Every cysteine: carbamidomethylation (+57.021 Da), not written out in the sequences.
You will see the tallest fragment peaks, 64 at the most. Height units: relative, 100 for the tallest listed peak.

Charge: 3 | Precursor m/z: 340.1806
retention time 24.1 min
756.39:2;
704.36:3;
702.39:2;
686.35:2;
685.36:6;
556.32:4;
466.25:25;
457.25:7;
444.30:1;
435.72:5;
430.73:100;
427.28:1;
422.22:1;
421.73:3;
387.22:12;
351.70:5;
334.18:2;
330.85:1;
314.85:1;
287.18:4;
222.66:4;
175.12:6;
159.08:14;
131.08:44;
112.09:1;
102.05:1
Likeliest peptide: SASAEELRR
Est. probability: 0.99
Formula: C40H71N15O16
Monoisotopic mass: 1017.5203 Da
Precursor mass error: -0.3 ppm
Share of listed intensity explained: 95%
Backbone bonds with an ion: 7 of 8
From protein: Apolipoprotein L3 (APOL3, O95236)
Position in protein: 369-377
Measured neutral mass: 1017.520 Da
Annotated peaks:
E immonium 102.05
R-NH3 immonium 112.09
a_2 131.08
b_2 159.08
y_1 175.12
y_3++ 222.66
y_4++ 287.18
precursor-H2O+++ 334.18
y_5++ 351.70
y_6++ 387.22
y_7-H2O++ 421.73
y_7-NH3++ 422.22
y_3-NH3 427.28
y_7++ 430.73
y_3 444.30
y_8-H2O++ 457.25
y_8++ 466.25
y_4-NH3 556.32
y_5-NH3 685.36
y_5 702.39
y_6-NH3 756.39

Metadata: The material is from Homo sapiens. Protease: trypsin. Fragmentation = HCD.